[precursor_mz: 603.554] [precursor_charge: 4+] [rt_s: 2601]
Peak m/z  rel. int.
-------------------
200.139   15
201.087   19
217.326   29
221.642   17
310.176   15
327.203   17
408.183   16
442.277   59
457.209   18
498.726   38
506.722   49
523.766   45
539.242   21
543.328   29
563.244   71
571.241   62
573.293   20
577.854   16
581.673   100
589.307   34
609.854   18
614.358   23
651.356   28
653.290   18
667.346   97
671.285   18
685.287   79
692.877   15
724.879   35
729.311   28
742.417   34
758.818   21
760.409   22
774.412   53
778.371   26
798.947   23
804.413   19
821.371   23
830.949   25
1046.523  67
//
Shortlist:
- AENKGNDPNVNIVPKDGTGWASK, 0.60
- none of these, 0.40
Measured neutral mass: 2410.187 Da
Identified fragments:
- y10, 1046.523
- y10++, 523.766
- b7, 729.311
- y8, 821.371
- y11++, 573.293
- b2, 201.087

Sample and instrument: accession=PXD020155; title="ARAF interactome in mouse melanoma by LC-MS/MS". Sampled organism(s): Mus musculus. NP40 lysis; anti-ARAF immunoprecipitation with protein-A magnetic beads; on-bead trypsin/LysC digestion; C18 StageTip desalting; nanoLC on a 50 cm C18 column; Q Exactive HF-X, data-dependent top-20 HCD, label-free. Sample conditions: strain: NRAS-mutated mouse melanoma cells; material: cultured melanoma cells; medium: HAM F-12 with 10% fetal bovine serum; extract: anti-ARAF immunoprecipitation, on-bead tryptic digest. The proteins were cleaved with trypsin. The peptide ions were fragmented by HCD; the mass spectrometer was Q Exactive HF-X.